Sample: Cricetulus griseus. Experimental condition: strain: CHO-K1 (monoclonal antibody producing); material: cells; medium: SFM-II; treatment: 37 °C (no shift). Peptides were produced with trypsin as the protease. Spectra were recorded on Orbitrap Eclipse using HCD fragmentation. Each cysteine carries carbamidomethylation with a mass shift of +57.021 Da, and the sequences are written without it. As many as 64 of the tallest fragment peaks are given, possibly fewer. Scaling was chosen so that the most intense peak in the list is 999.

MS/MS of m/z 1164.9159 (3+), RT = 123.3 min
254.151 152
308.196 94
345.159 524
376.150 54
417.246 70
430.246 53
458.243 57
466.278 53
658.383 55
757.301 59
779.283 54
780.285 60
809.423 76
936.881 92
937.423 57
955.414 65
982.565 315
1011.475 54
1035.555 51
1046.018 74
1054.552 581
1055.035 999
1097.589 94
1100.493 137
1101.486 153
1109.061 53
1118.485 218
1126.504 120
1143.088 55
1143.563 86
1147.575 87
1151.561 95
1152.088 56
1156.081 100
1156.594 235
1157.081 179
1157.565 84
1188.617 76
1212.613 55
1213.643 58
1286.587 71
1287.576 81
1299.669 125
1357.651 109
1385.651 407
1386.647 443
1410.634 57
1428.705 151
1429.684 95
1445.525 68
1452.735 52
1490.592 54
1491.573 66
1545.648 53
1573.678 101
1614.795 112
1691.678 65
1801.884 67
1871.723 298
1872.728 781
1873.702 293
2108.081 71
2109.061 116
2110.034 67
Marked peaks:
308.196 → int(PPI)
417.246 → y3
658.383 → y6
937.423 → b8-H2O
955.414 → b8
982.565 → y9
1046.018 → y19-NH3^2+
1054.552 → y19^2+
1097.589 → y10
1100.493 → b9-H2O
1101.486 → b9-NH3
1118.485 → b9
1212.613 → y11
1286.587 → b11
1299.669 → y12
1357.651 → a12
1385.651 → b12
1386.647 → b12 iso1
1428.705 → y13
1614.795 → y15
2108.081 → y19
Candidates, best first:
1. IHCNITESYPAVPPIWSVESDDPNLAAVLER - 90%
PTMs: only the fixed ones
Error: +6.5 ppm
Share of listed intensity explained: 37%
Bond coverage: 12 of 30
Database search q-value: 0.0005
Neutral mass: 3491.726 Da